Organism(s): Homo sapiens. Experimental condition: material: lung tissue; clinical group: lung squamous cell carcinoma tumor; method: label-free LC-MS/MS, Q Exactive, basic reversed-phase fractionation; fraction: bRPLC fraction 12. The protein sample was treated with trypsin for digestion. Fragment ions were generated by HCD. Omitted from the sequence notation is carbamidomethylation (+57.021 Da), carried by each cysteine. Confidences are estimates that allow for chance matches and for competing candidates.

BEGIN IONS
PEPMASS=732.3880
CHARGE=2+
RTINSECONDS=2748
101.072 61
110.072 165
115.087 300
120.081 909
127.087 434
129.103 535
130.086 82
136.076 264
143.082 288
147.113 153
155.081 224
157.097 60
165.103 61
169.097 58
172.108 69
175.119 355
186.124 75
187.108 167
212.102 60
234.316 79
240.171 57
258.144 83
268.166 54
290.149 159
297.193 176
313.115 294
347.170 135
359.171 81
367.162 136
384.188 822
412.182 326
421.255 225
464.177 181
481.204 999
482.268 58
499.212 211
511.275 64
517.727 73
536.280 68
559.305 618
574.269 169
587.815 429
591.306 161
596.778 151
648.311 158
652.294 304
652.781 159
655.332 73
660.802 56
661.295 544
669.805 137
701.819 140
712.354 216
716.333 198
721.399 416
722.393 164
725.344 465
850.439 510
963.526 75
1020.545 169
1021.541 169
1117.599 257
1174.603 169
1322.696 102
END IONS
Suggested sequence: [+43.0058]-VFGPGIEGKDVFR
Certainty: very strong
PTMs: carbamylation on the N-terminus; Elemental formula: C67H102N18O19; Monoisotopic mass: 1462.7569 Da; Error: +3.1 ppm; Backbone bonds with an ion: 10 of 12; From protein: Filamin-B (FLNB, O75369); Protein's organism: Homo sapiens
Peak assignments:
* 115.087 = a1
* 120.081 = F immonium
* 143.082 = b1
* 175.119 = y1
* 212.102 = int. GPG
* 268.166 = int. PGI
* 290.149 = b2
* 347.170 = b3
* 359.171 = int. FGPG
* 421.255 = y3
* 482.268 = y8++
* 536.280 = y4
* 559.305 = y10++
* 587.815 = y11++
* 721.399 = y6
* 850.439 = y7
* 963.526 = y8
* 1020.545 = y9
* 1021.541 = y9 isotope
* 1117.599 = y10